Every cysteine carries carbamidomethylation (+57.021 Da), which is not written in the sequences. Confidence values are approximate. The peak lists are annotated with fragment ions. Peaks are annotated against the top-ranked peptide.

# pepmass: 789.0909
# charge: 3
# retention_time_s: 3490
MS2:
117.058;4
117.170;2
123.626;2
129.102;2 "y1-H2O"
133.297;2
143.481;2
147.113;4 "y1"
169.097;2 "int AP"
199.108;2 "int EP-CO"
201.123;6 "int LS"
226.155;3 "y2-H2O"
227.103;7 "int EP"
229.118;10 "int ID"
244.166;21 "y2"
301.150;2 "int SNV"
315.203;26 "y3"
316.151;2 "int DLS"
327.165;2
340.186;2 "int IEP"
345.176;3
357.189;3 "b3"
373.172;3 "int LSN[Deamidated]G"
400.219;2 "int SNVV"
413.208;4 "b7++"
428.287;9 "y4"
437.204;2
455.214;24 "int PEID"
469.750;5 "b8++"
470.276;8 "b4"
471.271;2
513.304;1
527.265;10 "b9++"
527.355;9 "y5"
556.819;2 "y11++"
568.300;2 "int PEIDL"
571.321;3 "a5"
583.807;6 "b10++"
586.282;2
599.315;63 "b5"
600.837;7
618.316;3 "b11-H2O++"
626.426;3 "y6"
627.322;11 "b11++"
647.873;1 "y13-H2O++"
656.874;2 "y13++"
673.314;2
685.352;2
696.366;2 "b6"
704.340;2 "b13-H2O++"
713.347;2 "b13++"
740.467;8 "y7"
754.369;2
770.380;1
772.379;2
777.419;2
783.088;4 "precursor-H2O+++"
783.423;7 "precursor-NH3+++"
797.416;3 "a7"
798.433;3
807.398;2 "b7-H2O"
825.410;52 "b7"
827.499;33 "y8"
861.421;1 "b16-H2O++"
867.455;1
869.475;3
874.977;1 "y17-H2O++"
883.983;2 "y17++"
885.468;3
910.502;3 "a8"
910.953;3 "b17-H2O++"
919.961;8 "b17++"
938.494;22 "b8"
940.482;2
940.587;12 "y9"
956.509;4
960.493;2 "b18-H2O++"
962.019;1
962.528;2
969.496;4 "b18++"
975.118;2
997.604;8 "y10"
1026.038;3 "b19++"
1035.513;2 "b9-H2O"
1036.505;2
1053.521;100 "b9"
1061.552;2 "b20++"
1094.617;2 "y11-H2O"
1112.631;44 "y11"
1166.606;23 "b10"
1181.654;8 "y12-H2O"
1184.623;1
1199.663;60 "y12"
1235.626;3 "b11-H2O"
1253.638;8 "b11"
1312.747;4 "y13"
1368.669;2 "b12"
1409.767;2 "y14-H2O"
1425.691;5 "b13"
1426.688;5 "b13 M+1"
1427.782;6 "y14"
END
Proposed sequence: RAEIEPEIDLSN[Deamidated]GLSNVVIAPK - secure
Elemental formula: C103H173N27O36
Monoisotopic mass: 2364.2537 Da
Precursor mass error: -1.2 ppm
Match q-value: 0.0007
Protein: Chromosome condensation protein dpy-27 (dpy-27, P48996)
Species: Caenorhabditis elegans
Stretches of unproven order: R1-E3

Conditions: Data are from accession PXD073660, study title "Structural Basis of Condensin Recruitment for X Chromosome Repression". The sample was prepared from Caenorhabditis elegans. The sample: treatment: BS3 cross-linking; dose: 0.5 mM BS3; extract: in-gel trypsin digest of cross-linked bands. Protease used: trypsin. Instrument = Orbitrap Ascend.